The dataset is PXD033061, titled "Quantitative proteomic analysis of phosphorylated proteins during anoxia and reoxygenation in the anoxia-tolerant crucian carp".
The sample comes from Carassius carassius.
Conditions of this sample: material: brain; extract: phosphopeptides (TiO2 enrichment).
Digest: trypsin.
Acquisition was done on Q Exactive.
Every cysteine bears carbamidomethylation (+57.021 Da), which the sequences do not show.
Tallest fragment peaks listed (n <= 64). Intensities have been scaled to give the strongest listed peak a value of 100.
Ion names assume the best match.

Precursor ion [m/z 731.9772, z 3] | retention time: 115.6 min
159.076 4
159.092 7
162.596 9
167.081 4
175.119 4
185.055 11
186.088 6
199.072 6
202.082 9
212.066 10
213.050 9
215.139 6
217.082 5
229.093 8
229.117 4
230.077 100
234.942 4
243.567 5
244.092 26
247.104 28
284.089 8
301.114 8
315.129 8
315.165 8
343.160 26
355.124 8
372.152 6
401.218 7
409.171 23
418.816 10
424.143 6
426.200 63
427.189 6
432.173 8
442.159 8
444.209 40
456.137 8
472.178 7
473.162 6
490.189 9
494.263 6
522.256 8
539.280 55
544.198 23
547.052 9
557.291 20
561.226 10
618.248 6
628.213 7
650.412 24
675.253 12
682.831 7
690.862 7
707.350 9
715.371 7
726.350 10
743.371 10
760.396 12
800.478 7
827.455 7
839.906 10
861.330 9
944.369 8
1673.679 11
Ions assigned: 247.104 is y(2); 490.189 is y(5); 561.226 is y(6); 230.077 is b(2); 343.160 is b(3); 444.209 is b(4); 557.291 is b(5); 743.371 is b(6); 229.093 is y(2)-H2O; 301.114 is y(3)-NH3; 472.178 is y(5)-H2O; 473.162 is y(5)-NH3; 544.198 is y(6)-NH3; 212.066 is b(2)-H2O; 213.050 is b(2)-NH3; 426.200 is b(4)-H2O; 539.280 is b(5)-H2O; 726.350 is b(6)-NH3; 202.082 is a(2); 315.165 is a(3); 186.088 is internal-AN; 199.072 is internal-SE-H2O; 215.139 is internal-LT; 217.082 is internal-SE; 244.092 is internal-DQ; 315.129 is internal-AGDA; 372.152 is internal-DQQ; 401.218 is internal-TLW; 432.173 is internal-TSDQ; 159.092 is immonium W
Rank 1: DNLTLWTSDQQDSEAGDANN - fairly confident, 90%
Mods: none; Molecular formula: C88H132N26O40; Precursor error: +0.2 ppm; Bond coverage: 8 of 19; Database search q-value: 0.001; Neutral mass: 2192.910 Da; Stretches of unproven order: D1-N2, T7-E14, G16-A18